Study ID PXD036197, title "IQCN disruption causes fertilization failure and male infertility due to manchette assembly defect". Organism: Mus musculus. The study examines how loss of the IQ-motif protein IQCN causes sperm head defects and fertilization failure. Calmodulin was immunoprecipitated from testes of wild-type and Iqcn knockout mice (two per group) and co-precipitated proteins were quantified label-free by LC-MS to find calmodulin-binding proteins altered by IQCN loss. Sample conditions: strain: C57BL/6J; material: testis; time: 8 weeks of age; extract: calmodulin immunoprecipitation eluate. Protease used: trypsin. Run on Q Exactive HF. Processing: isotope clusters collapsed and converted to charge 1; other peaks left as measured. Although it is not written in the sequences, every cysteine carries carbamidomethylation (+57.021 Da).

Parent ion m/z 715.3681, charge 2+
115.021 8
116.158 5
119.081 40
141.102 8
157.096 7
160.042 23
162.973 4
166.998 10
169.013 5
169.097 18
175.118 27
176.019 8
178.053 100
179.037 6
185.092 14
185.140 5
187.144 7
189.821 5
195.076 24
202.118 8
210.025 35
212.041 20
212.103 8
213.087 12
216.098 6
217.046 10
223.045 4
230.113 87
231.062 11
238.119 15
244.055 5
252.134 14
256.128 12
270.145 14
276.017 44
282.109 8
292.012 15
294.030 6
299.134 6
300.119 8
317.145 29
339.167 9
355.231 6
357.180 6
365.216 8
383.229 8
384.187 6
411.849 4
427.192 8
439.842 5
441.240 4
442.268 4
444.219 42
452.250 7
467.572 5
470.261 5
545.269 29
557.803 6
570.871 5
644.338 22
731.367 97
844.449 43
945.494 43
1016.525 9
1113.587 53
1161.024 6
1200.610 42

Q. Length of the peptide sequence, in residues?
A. The peptide is 14 residues long.

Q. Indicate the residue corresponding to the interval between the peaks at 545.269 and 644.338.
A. Observed 99.069, residue mass 99.068, matched to valine (V).

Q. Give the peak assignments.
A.
y7+	731.367
b2+	230.113
y11+	1113.587
y9+	945.494
y8+	844.449
y12+	1200.610
y4+	444.219
y5+	545.269
b3+	317.145
y1+	175.118
y6+	644.338
int. PA	169.097
int. SPA-H2O	238.119
int. PAT-H2O	252.134
int. PAT	270.145
int. SP	185.092
b2-NH3+	213.087
int. SPA	256.128
y10+	1016.525
b3-NH3+	300.119
int. PA-CO	141.102
b2-H2O+	212.103
y4-NH3+	427.192
int. PATL	383.229
a2+	202.118
int. SP-CO	157.096
int. QS	216.098
b3-H2O+	299.134
int. QSPA	384.187
y7-H2O++	357.180
int. PATLS	470.261

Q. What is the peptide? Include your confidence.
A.
1. TQSPATLSVTPGDR (99%)

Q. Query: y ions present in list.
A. y1, y4, y5, y6, y7, y8, y9, y10, y11 and y12.